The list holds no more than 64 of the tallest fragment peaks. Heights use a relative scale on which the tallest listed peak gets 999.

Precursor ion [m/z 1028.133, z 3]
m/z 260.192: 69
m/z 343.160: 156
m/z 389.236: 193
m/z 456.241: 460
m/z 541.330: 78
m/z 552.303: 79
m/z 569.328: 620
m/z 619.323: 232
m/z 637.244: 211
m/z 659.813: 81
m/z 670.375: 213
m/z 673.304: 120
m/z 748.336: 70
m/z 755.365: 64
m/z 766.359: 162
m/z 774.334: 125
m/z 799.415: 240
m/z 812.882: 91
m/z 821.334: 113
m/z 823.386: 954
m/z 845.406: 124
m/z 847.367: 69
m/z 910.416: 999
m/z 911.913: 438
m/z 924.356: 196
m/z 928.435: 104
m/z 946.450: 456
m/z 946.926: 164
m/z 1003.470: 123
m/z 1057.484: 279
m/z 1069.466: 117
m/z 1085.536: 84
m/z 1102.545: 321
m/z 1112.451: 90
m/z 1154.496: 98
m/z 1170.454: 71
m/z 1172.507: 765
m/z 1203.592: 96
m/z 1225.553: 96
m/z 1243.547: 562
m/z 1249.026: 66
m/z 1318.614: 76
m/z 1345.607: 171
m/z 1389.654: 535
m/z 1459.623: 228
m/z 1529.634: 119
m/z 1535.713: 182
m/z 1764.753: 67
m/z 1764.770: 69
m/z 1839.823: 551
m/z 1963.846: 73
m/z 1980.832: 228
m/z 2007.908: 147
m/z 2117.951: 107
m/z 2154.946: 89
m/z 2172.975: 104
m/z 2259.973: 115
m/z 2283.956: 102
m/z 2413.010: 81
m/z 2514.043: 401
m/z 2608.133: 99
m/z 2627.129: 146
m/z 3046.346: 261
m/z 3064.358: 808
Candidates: {"LNDILTEM(ox)GVTDAFSDTADFSGM(ox)TEELK": 0.99}
Mods: oxidation on M8 and oxidation on M23
Monoisotopic mass: 3081.3682 Da
Explained intensity: 71%
Bond coverage: 21 of 27
Matched peaks: 260.192 y_2 | 389.236 y_3 | 619.323 y_5 | 766.359 y_6 | 823.386 y_7 | 910.416 y_8 | 1057.484 y_9 | 1172.507 y_10 | 1243.547 y_11 | 1459.623 y_13 | 847.367 y_15++ | 1764.770 y_16 | 1980.832 y_18 | 2283.956 y_21 | 2413.010 y_22 | 2514.043 y_23 | 2627.129 y_24 | 343.160 b_3 | 456.241 b_4 | 569.328 b_5 | 670.375 b_6 | 799.415 b_7 | 946.450 b_8 | 1003.470 b_9 | 1102.545 b_10 | 1203.592 b_11 | 1318.614 b_12 | 1389.654 b_13 | 1839.823 b_17 | 2172.975 b_20 | 2259.973 b_21 | 1154.496 y_10-H2O | 1529.634 y_14-NH3 | 1249.026 y_23-NH3++ | 552.303 b_5-NH3 | 928.435 b_8-H2O | 2154.946 b_20-H2O | 541.330 a_5

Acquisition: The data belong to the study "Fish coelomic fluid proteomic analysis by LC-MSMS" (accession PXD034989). Digestion enzyme: trypsin. MS used: timsTOF Pro.